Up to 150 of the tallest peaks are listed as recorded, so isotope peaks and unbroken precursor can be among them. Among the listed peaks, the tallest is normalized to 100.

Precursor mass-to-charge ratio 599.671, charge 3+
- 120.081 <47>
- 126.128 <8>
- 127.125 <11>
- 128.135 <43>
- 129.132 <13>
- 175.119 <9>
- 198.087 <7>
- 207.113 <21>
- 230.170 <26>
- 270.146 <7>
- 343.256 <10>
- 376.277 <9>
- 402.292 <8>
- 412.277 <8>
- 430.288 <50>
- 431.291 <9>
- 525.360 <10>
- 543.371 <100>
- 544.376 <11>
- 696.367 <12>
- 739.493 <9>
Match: (tmt)-ISLPVQSFSSLSFR, probability 0.90
PTMs: a TMT 6/10/11-plex tag on the N-terminus
Theoretical neutral mass: 1796.0035 Da
Share of listed intensity explained: 90%
Source protein: Desmin (desma, F1R8W3)
Location: 410-423
Neutral mass: 1795.991 Da
Order not fixed by the main ion series: P4-V5, Q6-F8, S9-F13
Marked peaks: immonium F at 120.081, reporter ion at 126.128, reporter ion at 127.125, reporter ion at 128.135, reporter ion at 129.132, y1 at 175.119, cleaved tag at 230.170, b1 at 343.256, a2 at 402.292, b2-H2O at 412.277, b2 at 430.288, b2 iso1 at 431.291, b3-H2O at 525.360, b3 at 543.371, b3 iso1 at 544.376, y6 at 696.367, b5 at 739.493

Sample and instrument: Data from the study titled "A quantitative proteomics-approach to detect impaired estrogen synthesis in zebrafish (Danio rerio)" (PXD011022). The sample was sourced from Danio rerio. Recorded for this sample: material: liver; time: 21 days exposure. The peptides come from proteins digested with trypsin. Spectra were acquired on Q Exactive.